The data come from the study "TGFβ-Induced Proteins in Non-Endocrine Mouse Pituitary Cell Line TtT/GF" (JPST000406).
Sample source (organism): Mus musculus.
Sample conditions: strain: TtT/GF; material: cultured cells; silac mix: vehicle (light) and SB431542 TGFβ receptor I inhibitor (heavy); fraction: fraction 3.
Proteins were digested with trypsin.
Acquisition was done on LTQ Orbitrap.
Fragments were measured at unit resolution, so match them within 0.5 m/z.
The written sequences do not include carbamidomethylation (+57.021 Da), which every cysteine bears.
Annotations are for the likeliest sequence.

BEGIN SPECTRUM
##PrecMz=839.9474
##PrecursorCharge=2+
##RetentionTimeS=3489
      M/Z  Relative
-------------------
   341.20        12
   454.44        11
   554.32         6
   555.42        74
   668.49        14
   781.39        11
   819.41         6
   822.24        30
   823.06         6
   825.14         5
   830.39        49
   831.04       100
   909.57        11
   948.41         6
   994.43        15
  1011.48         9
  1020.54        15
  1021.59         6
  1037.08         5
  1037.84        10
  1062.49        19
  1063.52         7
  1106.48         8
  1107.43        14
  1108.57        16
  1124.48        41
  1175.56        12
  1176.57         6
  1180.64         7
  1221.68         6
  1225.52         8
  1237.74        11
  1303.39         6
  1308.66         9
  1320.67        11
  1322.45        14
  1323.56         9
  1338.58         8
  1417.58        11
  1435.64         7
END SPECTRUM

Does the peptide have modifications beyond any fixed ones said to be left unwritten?
Yes, a heavy SILAC label on R14.

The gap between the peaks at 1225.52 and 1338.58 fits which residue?
The residue matching the gap of 113.06 is leucine or isoleucine (L/I), residue mass 113.08.

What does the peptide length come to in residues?
14 residues long.

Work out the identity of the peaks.
341.20: y2 | 454.44: y3 | 554.32: b5-NH3 | 555.42: y4 | 668.49: y5 | 781.39: y6 | 831.04: precursor-H2O²⁺ | 909.57: y7 | 994.43: b9-NH3 | 1011.48: b9 | 1020.54: y8-NH3 | 1021.59: y8-NH3 isotope | 1037.84: y8 | 1106.48: b10-H2O | 1108.57: y9 | 1124.48: b10 | 1225.52: b11 | 1237.74: y10 | 1308.66: y11 | 1320.67: b12-H2O | 1338.58: b12

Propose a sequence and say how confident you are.
QEIAEAQQLITICR[Label:13C(6)]
How sure: 0.99
Not ruled out: nothing close

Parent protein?
Coatomer subunit alpha (Copa, Q8CIE6), residues 1045 to 1058.

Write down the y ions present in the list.
y2, y3, y4, y5, y6, y7, y8, y9, y10 and y11.